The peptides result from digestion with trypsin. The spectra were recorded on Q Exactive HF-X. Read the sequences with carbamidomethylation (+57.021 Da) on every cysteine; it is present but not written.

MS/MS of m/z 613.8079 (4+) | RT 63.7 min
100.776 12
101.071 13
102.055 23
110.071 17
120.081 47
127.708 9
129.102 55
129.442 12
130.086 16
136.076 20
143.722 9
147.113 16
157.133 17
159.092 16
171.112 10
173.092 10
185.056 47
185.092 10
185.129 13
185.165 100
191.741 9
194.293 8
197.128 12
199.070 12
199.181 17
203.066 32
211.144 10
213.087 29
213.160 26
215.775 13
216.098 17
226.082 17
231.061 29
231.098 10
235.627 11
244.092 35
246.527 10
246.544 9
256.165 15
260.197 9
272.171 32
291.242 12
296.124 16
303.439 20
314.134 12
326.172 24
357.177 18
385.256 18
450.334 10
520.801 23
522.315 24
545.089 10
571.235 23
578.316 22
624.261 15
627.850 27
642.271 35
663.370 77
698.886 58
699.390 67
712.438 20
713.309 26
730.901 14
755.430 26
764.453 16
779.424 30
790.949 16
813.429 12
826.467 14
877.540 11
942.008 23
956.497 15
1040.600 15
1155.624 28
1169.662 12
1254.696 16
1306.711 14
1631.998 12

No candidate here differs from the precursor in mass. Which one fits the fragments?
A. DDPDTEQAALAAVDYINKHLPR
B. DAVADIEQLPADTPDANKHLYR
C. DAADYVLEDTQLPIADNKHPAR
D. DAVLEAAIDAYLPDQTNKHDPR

DDPDTEQAALAAVDYINKHLPR, labeled A. Matches (b and y ions) = 17 for A, 1 for B, 1 for C and 1 for D.

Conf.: very strong
Marked peaks:
| m/z | ion |
|---|---|
| 101.071 | immonium Q |
| 102.055 | immonium E |
| 110.071 | immonium H |
| 136.076 | immonium Y |
| 203.066 | a2 |
| 231.061 | b2 |
| 256.165 | int(AAL) |
| 272.171 | y2 |
| 296.124 | int(PDT-H2O) |
| 314.134 | int(PDT) |
| 357.177 | int(AAVD) |
| 385.256 | y3 |
| 520.801 | y8++ |
| 522.315 | y4 |
| 571.235 | int(PDTEQ) |
| 578.316 | y9++ |
| 627.850 | y10++ |
| 642.271 | int(PDTEQA) |
| 663.370 | y11++ |
| 698.886 | y12++ |
| 699.390 | y12++ isotope |
| 755.430 | y13++ |
| 764.453 | y6 |
| 790.949 | y14++ |
| 826.467 | y15++ |
| 877.540 | y7 |
| 1040.600 | y8 |
| 1155.624 | y9 |
| 1254.696 | y10 |